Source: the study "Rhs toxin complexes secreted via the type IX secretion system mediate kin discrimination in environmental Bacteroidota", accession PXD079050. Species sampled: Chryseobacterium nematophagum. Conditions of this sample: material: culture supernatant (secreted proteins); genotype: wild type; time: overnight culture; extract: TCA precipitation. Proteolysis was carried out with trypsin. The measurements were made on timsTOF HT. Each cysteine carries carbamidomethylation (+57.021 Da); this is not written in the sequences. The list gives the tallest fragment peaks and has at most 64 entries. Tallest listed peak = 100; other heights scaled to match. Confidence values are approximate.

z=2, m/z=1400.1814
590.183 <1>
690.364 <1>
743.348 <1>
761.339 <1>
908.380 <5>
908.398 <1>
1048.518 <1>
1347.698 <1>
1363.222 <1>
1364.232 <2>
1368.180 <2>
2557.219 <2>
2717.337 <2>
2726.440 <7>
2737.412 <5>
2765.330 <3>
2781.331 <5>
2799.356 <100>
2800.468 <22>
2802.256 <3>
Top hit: EINM[+15.9949]SGIM[+15.9949]PGNYIISVETQTQTVNK
Certainty: 60%
Fragment ions: 690.36 [y6]; 761.34 [b7]; 908.38 [b8]; 1048.52 [y9]; 1347.70 [y12]; 2557.22 [y23]